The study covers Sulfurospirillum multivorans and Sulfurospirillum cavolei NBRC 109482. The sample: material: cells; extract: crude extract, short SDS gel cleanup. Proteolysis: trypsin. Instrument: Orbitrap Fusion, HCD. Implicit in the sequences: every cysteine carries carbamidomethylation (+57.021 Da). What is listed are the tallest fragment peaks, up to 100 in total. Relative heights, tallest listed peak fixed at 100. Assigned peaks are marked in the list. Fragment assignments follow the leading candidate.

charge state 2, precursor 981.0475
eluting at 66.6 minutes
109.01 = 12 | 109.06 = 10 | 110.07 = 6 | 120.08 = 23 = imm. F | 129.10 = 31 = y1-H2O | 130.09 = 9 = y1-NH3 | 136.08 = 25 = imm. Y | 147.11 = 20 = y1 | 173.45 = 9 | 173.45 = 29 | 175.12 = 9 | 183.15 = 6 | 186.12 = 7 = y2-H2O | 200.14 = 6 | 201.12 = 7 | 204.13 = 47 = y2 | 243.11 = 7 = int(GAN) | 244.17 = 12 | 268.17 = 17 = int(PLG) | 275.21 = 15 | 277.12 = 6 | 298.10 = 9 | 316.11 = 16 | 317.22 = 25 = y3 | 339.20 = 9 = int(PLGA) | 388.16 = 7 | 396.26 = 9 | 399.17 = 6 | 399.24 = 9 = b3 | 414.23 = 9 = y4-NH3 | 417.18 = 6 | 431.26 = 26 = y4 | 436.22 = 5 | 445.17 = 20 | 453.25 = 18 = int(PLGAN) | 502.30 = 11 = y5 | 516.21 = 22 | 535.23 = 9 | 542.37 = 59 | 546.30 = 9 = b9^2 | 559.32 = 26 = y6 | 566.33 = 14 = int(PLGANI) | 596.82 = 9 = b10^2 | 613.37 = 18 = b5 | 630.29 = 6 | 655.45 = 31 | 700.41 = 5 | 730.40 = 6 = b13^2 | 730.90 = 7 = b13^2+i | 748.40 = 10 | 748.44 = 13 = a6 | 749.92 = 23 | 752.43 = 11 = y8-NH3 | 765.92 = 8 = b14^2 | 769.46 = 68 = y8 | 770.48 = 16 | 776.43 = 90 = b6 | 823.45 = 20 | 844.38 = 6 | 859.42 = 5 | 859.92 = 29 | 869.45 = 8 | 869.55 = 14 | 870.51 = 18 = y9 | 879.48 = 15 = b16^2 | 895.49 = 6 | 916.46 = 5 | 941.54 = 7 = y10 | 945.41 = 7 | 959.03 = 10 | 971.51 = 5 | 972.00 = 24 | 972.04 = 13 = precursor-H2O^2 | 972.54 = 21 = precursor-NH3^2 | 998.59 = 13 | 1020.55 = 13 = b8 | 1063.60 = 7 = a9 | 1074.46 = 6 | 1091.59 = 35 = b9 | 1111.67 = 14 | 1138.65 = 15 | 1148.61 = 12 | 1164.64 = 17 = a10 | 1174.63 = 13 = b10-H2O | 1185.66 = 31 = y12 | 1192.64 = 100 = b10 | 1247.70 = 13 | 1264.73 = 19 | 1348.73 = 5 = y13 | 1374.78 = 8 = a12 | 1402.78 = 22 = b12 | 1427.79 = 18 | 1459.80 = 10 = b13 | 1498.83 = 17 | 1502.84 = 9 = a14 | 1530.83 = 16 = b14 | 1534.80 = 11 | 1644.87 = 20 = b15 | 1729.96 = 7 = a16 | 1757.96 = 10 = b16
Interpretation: RLETLYPFATPLGANIGK 99%
Modified residues: none
Elemental formula: C91H145N23O25
Monoisotopic mass: 1960.0782 Da
Precursor mass error: +1.1 ppm
Explained intensity: 59%
Source protein: Dihydroorotate dehydrogenase (quinone) (pyrD, A0AA86E2H2)
Position in protein: 134-151
Measured neutral mass: 1960.080 Da
Residues whose order the peaks leave open: R1-E3, T4-L5, P7-F8, P11-L12